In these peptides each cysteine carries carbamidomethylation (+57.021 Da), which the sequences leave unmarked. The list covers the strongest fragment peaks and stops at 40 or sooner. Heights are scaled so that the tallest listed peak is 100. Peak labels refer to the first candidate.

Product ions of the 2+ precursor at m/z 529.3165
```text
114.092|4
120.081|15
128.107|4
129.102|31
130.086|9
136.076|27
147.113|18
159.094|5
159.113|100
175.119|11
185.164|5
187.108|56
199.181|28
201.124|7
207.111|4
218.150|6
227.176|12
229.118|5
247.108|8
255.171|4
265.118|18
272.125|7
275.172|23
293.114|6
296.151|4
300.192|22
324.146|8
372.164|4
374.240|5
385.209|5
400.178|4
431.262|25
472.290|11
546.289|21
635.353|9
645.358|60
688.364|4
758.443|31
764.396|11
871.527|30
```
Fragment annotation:
- y1-H2O, 129.10
- y1-NH3, 130.09
- y1, 147.11
- a2, 159.11
- b2, 187.11
- internal LI-CO, 199.18
- y2-NH3, 201.12
- y2, 218.15
- internal LI, 227.18
- internal VDG, 272.13
- y3, 275.17
- b3, 300.19
- y4, 374.24
- internal IVDG, 385.21
- y5, 431.26
- y6, 546.29
- y7, 645.36
- y8, 758.44
- y9, 871.53
Best match: SVLIVDGVGAK (0.99)
Mods: none; Elemental formula: C47H84N12O15; Monoisotopic mass: 1056.6179 Da; Share of listed intensity explained: 74%; Backbone bonds with an ion: 9 of 10; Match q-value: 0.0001; Precursor neutral mass: 1056.618 Da

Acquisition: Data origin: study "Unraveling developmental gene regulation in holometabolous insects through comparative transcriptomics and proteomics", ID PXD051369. The biological material was derived from Bombyx mori. Sample conditions: material: whole animal; time: egg, freshly laid (white); stage: egg. Digestion enzyme: trypsin. Setup: Orbitrap Exploris 480, HCD.